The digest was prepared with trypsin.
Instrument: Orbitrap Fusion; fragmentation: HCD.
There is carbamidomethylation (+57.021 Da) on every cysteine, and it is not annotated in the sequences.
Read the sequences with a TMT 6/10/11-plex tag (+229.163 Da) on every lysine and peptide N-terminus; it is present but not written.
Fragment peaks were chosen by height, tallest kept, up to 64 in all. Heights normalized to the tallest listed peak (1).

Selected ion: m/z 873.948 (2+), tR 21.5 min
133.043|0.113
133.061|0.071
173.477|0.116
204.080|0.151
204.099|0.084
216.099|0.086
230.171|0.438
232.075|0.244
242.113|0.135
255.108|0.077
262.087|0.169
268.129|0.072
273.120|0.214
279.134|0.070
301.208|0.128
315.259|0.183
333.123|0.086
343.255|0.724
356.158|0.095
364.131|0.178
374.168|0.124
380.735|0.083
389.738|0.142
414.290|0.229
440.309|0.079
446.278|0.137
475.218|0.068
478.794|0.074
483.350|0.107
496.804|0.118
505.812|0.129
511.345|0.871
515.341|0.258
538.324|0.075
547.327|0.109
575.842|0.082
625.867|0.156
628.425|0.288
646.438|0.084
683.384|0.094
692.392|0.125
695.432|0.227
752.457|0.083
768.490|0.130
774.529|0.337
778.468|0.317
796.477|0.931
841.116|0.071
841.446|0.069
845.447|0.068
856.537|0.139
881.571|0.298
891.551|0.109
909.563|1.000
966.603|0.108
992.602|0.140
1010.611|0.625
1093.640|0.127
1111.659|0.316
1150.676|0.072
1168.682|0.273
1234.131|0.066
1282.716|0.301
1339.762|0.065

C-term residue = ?
Asparagine [N].

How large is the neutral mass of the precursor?
1745.881 Da, i.e. (m/z − 1.00728) × 2.

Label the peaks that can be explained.
133.061	y1 +N
204.099	y2 +A
364.131	y3 +C
343.255	b1 +L
440.309	b2 +P
511.345	b3 +A
695.432	b5 +PS
796.477	b6 +T
909.563	b7 +I
1010.611	b8 +T
1111.659	b9 +T
1168.682	b10 +G
1282.716	b11 +N
778.468	b6-H2O
891.551	b7-H2O
992.602	b8-H2O
1093.640	b9-H2O
1150.676	b10-H2O
315.259	a1
483.350	a3
881.571	a7
204.080	int(CA-CO)
216.099	int(NT)
232.075	int(CA)
255.108	int(TGN-H2O)
262.087	int(TC)
273.120	int(TGN)
333.123	int(TCA)
374.168	int(TTGN)
133.043	immonium C(cam)
230.171	intact tag

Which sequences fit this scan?
* LPAPSTITTGNTCAN [confident, 99%]

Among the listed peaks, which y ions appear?
y1, y2 and y3.

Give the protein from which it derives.
Uncharacterized protein (CHLRE_09g392867v5, A0A2K3DCH9), residues 2506 to 2520 (not unique: other genes encoding it, 1).

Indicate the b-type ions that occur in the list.
b1, b2, b3, b5, b6, b7, b8, b9, b10 and b11.